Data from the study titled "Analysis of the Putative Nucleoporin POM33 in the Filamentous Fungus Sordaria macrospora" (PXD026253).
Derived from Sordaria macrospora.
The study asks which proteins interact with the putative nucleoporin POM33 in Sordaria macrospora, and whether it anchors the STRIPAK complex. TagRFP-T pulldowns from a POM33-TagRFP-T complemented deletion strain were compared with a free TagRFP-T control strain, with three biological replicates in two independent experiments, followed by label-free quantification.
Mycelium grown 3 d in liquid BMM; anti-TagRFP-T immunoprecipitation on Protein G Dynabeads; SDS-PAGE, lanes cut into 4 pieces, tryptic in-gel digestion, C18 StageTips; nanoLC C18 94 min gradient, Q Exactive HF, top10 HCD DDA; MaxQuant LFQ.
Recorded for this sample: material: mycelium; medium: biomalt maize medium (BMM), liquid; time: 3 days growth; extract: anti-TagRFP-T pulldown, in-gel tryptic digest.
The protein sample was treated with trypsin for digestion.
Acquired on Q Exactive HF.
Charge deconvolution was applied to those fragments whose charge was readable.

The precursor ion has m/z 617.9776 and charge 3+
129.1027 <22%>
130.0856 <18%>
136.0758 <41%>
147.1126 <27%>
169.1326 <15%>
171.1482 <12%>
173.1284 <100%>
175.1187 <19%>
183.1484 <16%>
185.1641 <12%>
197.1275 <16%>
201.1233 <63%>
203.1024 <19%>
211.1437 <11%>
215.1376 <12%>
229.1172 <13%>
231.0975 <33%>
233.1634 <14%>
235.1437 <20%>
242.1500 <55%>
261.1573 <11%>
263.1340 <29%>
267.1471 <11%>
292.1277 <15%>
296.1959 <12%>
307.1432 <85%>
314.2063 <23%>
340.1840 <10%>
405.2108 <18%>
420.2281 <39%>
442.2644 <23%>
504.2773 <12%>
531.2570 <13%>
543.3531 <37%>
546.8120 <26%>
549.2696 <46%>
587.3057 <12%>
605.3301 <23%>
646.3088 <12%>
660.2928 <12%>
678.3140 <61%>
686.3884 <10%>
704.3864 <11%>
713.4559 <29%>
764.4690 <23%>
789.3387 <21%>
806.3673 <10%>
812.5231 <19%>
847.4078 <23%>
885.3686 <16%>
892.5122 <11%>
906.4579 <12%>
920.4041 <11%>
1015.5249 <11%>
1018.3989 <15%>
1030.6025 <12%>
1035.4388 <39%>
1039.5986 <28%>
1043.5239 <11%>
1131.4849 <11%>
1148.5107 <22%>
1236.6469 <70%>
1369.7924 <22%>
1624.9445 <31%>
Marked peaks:
m/z 129.1027: y1-H2O
m/z 130.0856: y1-NH3
m/z 136.0758: immonium Y
m/z 147.1126: y1
m/z 173.1284: a2
m/z 201.1233: b2
m/z 229.1172: int LD
m/z 242.1500: int LQ
m/z 292.1277: int QY
m/z 296.1959: b3-H2O
m/z 307.1432: y2
m/z 314.2063: b3
m/z 405.2108: int LQY
m/z 420.2281: y3
m/z 442.2644: b4
m/z 504.2773: int LQYV
m/z 531.2570: y4-H2O
m/z 549.2696: y4
m/z 605.3301: b5
m/z 660.2928: y5-H2O
m/z 678.3140: y5
m/z 686.3884: b6-H2O
m/z 704.3864: b6
m/z 789.3387: y6-NH3
m/z 806.3673: y6
m/z 920.4041: y7
m/z 1018.3989: y8-NH3
m/z 1035.4388: y8
m/z 1131.4849: y9-NH3
m/z 1148.5107: y9
Possible sequences: {"SLLQYVLDNQEEIC[Carbamidomethyl]K": "very strong, 99%"}
Modifications: carbamidomethylation on C14
Share of listed intensity explained: 57%
Source protein: aldehyde dehydrogenase (NAD(+)) (SMACR_05211, A0A8S8ZTR1)
Taxon: Sordaria macrospora
Neutral mass: 1850.911 Da
Order taken from the database: S1-L2